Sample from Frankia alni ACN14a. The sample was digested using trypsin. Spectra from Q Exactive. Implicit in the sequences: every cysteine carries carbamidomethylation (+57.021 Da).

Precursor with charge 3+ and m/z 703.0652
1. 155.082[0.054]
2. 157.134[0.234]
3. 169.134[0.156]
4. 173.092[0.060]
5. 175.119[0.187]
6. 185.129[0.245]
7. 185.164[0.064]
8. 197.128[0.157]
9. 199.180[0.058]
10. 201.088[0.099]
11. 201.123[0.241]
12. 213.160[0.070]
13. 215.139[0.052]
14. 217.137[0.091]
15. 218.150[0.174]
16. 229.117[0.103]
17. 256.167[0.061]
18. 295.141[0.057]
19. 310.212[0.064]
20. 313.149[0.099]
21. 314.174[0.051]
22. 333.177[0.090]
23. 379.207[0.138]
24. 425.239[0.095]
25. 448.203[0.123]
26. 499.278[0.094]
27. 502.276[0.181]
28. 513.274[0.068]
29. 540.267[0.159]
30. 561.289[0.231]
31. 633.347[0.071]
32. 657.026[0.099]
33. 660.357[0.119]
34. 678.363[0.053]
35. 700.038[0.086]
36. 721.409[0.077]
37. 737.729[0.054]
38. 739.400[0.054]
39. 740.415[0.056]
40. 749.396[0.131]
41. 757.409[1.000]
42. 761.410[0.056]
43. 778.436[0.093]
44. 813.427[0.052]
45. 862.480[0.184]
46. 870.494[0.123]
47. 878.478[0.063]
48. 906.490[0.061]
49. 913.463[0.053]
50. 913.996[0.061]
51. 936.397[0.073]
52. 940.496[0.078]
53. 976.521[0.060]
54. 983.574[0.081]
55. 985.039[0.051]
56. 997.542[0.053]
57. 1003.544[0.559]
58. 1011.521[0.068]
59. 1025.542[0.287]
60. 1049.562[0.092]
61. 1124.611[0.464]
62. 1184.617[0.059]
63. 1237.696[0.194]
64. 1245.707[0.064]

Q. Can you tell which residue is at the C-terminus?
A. K = lysine.

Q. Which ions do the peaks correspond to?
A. {"218.150": "y2", "333.177": "y3", "448.203": "y4", "561.289": "y5", "660.357": "y6", "757.409": "y7", "379.207": "y7++", "870.494": "y8", "983.574": "y9", "1245.707": "y11", "185.129": "b2", "314.174": "b3", "749.396": "b7", "862.480": "b8", "1025.542": "b9", "513.274": "b9++", "1124.611": "b10", "1237.696": "b11", "201.123": "y2-NH3", "739.400": "y7-H2O", "157.134": "a2", "997.542": "a9", "169.134": "internal-PV-CO", "173.092": "internal-AE-CO", "185.164": "internal-VL-CO", "197.128": "internal-PV", "201.088": "internal-AE", "213.160": "internal-VL", "229.117": "internal-LD", "310.212": "internal-LPV", "425.239": "internal-PVLD", "540.267": "internal-PVLDD"}

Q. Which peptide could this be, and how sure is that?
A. LAEALNHLYVLLPVLDDAK
Est. probability: 0.99

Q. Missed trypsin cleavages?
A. None.

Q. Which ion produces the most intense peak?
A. m/z 757.409 represents y7, namely the last 7 residues (PVLDDAK), charge 1+.

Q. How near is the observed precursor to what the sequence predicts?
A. Theory gives m/z 703.0648; the error is then +0.6 ppm.